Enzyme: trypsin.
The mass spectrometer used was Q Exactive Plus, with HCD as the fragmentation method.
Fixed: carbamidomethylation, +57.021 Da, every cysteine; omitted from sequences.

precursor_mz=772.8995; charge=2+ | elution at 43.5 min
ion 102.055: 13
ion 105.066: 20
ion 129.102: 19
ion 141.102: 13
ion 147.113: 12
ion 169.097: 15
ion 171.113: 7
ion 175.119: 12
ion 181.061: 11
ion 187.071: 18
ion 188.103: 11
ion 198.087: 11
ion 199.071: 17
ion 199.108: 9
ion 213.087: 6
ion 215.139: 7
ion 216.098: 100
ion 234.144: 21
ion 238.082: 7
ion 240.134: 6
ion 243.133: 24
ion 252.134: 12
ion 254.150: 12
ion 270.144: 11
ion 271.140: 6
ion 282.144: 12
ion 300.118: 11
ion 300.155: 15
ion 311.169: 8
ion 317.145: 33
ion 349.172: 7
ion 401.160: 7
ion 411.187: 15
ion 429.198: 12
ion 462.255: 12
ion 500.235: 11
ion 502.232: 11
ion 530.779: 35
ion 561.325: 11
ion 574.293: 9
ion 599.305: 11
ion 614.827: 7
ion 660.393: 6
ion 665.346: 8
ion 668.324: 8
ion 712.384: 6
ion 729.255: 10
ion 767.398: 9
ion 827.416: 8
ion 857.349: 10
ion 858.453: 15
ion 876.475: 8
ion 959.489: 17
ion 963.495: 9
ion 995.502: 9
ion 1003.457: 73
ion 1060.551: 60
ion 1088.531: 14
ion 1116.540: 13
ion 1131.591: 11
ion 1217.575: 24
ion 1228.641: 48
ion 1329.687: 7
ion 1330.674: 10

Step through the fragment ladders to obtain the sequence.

A neutral mass of 1543.784 Da follows from the precursor at m/z 772.8995 with charge 2+.

y series read C-terminus first; origin at water plus a proton (19.018):
y1 147.113: +128.095 = K
y2 234.144: +87.031 = S
y3 349.172: +115.028 = D
y4 462.255: +113.083 = L/I
y5 561.325: +99.070 = V
y6 660.393: +99.068 = V
y8 876.475: +216.082 = a gap consistent with D + T, or E + S
y9 963.495: +87.020 = S
y10 1060.551: +97.056 = P
y11 1131.591: +71.040 = A
y12 1228.641: +97.050 = P
y13 1329.687: +101.046 = T
Gap between the last y ion and the whole peptide (MH+): 215.10 = a gap consistent with N + T, or Q + S

b ions, from the N-terminus, starting at a proton (1.007):
b2 216.098: +215.091 = a gap consistent with N + T, or Q + S
b3 317.145: +101.047 = T

The steps fix <215.091>TPAPS<216.082>VVLDSK, where a mass stands for residues that they leave open. Mass does not tell L from I, so L stands for either.

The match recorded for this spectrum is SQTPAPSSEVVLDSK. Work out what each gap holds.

215.091 Da is SQ, whose residues add up to 215.091.
216.082 Da is SE, whose residues add up to 216.075.
Whole peptide: calculated 1543.773 Da, measured 1543.784.

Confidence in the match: fairly confident, 90%
Peak identities: 102.055 Imm-E; 129.102 y_1-H2O; 141.102 int. PA-CO; 147.113 y_1; 169.097 int. PA; 171.113 int. TP-CO; 188.103 a_2; 198.087 b_2-H2O; 199.071 b_2-NH3; 199.108 int. TP; 216.098 b_2; 234.144 y_2; 252.134 int. TPA-H2O; 270.144 int. TPA; 300.118 b_3-NH3; 317.145 b_3; 349.172 y_3; 462.255 y_4; 500.235 int. PSSEV; 530.779 y_10++; 561.325 y_5; 599.305 int. PSSEVV; 614.827 y_12++; 660.393 y_6; 665.346 y_13++; 858.453 y_8-H2O; 876.475 y_8; 963.495 y_9; 1060.551 y_10; 1131.591 y_11; 1228.641 y_12; 1329.687 y_13
Further peaks fit a co-eluting peptide: NTIEETGNLAEQAR (2+), giving 175.119 y_1; 574.293 y_5; 959.489 y_9; 1088.531 y_10; 1217.575 y_11